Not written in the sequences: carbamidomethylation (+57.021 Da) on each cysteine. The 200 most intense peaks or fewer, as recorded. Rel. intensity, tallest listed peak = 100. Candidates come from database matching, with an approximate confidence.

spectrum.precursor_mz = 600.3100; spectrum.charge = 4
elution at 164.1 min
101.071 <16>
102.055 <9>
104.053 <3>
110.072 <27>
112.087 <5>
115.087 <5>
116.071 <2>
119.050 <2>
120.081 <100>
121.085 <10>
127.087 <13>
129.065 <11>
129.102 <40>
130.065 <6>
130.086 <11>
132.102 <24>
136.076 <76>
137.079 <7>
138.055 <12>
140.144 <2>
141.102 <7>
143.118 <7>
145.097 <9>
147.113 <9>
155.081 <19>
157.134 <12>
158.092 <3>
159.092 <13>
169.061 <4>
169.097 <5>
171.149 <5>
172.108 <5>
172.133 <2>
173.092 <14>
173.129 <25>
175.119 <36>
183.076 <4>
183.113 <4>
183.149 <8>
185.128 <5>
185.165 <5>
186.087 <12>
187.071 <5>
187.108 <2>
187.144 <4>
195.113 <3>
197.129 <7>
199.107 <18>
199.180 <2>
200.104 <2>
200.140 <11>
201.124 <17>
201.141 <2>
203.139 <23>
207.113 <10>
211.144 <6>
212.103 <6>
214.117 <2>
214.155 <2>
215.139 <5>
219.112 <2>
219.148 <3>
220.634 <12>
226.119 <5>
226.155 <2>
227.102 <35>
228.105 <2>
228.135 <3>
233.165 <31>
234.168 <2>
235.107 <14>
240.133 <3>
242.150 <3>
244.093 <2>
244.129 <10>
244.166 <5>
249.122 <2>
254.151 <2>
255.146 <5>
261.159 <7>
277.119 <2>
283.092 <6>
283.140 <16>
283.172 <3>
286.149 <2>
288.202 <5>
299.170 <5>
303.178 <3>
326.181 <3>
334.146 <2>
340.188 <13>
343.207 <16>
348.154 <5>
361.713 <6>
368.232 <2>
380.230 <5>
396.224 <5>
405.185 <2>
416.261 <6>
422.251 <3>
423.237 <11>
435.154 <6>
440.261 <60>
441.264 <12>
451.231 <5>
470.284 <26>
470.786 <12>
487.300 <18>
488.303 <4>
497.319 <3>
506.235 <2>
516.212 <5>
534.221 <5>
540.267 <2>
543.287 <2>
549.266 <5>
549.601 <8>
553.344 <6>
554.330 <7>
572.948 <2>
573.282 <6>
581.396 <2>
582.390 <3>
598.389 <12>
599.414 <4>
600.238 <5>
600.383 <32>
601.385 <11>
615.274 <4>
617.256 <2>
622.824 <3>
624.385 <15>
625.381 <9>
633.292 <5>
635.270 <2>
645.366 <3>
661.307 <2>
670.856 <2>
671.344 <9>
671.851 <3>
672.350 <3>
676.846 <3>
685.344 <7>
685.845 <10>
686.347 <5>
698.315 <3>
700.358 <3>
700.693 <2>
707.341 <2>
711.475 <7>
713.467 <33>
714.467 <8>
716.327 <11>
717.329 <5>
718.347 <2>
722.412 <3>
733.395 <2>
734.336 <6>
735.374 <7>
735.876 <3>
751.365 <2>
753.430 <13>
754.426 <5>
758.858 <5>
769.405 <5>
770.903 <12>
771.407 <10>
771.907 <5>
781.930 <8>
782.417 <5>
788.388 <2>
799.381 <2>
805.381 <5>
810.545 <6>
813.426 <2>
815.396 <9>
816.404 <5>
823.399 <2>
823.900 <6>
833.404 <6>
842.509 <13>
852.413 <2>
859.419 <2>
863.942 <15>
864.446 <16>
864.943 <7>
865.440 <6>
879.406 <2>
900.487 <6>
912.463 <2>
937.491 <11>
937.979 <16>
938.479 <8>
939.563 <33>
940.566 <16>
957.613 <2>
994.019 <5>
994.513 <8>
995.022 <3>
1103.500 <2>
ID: AGPGQLFWAERFHFEALPPAR with an M+1 precursor, favoured; or AGPGQ[Deamidated]LFWAERFHFEALPPAR, outside chance
Either deamidation, or the instrument picked a heavier isotope.
Measured neutral mass: 2397.211 Da (M+1 peak)
Peak assignments under the best match: a2 = 101.071, imm E = 102.055, imm H = 110.072, imm R-NH3 = 112.087, imm F = 120.081, imm F iso1 = 121.085, b2 = 129.065, y1-NH3 = 158.092, imm W = 159.092, y3++ = 172.108, y1 = 175.119, int GPG = 212.103, y4++ = 220.634, b3 = 226.119, a4 = 255.146, b4 = 283.140, int GQL = 299.170, y3-NH3 = 326.181, y3 = 343.207, int FEA = 348.154, int PGQL = 396.224, y4-H2O = 422.251, y4-NH3 = 423.237, y4 = 440.261, y4 iso1 = 441.264, y5 = 553.344, y6 = 624.385, y11++ = 670.856, b7 = 671.344, b7 iso1 = 672.350, y7 = 753.430, y13++ = 770.903, y13++ iso1 = 771.407, y13++ iso2 = 771.907, y14++ = 863.942, y14++ iso1 = 864.446, y14++ iso2 = 864.943, y14++ iso3 = 865.440, y8 = 900.487, y16++ = 994.019, y16++ iso1 = 994.513, y16++ iso2 = 995.022

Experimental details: The origin of the sample is Homo sapiens. Recorded for this sample: material: peripheral blood mononuclear cells; treatment: inflammatory stimulation plus dexamethasone; extract: nuclear proteins; method: Q Exactive LC-MS/MS. Peptides were produced with trypsin as the protease. Fragmentation technique: HCD.